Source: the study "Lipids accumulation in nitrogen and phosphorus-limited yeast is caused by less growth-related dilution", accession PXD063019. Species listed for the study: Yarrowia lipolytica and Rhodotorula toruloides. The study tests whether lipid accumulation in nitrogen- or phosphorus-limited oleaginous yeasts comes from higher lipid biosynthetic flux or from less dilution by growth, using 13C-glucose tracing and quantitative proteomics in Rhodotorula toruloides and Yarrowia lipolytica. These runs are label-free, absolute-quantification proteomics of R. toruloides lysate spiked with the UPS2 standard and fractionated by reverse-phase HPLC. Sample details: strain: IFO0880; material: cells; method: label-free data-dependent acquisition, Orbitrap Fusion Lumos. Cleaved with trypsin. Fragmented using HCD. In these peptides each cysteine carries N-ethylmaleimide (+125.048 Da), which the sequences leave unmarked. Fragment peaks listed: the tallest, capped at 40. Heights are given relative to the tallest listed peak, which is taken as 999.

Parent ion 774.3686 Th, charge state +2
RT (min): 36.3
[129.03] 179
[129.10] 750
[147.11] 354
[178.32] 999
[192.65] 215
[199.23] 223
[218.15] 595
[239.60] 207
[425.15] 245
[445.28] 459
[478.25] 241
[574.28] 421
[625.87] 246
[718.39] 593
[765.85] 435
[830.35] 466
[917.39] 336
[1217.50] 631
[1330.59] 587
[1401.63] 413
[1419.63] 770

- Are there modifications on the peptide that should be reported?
  No, none to report.

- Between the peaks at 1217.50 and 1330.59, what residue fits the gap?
  Gap 113.09: leucine or isoleucine (L/I), residue mass 113.08.

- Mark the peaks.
  1419.63 = y13+, 129.10 = y1-H2O+, 1217.50 = b11+, 218.15 = y2+, 718.39 = y7+, 1330.59 = b12+, 830.35 = b7+, 445.28 = y5+, 765.85 = precursor-NH3++, 1401.63 = b13+, 147.11 = y1+, 917.39 = b8+

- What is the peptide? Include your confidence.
  KGEQEEESWGGLAK
Estimated confidence: near certain, 99%

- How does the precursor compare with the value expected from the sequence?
  The mass error is -2.4 ppm, as the calculated m/z is 774.3705.

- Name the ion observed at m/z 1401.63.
  Peak m/z 1401.63 -> b13+: the first 13 residues (KGEQEEESWGGLA), charge 1+.

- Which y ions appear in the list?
  y1, y2, y5, y7 and y13.